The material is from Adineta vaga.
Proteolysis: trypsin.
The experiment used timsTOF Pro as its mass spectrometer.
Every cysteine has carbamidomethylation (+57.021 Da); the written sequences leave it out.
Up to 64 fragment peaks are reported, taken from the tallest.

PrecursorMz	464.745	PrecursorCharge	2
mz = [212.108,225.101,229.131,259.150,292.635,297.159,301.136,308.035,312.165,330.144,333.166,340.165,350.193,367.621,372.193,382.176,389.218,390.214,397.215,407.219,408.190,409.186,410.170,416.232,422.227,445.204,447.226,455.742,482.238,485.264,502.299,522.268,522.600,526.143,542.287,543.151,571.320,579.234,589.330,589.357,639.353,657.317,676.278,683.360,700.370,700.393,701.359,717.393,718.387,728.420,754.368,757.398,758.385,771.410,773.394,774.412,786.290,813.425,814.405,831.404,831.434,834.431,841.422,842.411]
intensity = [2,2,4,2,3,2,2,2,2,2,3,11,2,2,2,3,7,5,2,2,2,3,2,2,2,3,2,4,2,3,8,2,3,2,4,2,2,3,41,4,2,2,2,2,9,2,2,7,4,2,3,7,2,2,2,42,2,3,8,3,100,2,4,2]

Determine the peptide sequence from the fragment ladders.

The 2+ precursor ion, m/z 464.745, has neutral mass 927.475 Da.

With water plus a proton (19.018) as the starting point, the y ladder from the C-terminus reads:
y? 389.218: +370.200 = a gap (residues unknown)
y? 502.299: +113.081 = L/I
y? 589.330: +87.031 = S
y? 717.393: +128.063 = Q
y? 774.412: +57.019 = G
y? 831.434: +57.022 = G
Beyond the last y ion, up to the whole peptide (MH+): 97.05 = P

From the N-terminus, the b series, with one proton (1.007) as its origin:
b? 340.165: +339.158 = a gap (residues unknown)
b? 639.353: +299.188 = a gap (residues unknown)
b? 754.368: +115.015 = D
Delta mass, final b ion to full peptide (MH+ minus water): 156.10 = R

The complement of y 389.218 lies 99.08 from b 639.353: V

Sequence matched: PGGQSLVDR (theoretical mass 927.477 Da). These steps cannot tell L from I.

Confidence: very high
Peak labels:
389.218	y3
502.299	y4
589.330	y5
717.393	y6
774.412	y7
831.434	y8
340.165	b4
639.353	b7
754.368	b8
372.193	y3-NH3
485.264	y4-NH3
571.320	y5-H2O
700.370	y6-NH3
350.193	y6-H2O++
757.398	y7-NH3
813.425	y8-H2O
814.405	y8-NH3
407.219	y8-H2O++
409.186	b5-H2O
410.170	b5-NH3
522.268	b6-H2O
312.165	a4
455.742	p-H2O++
330.144	internal-GGQS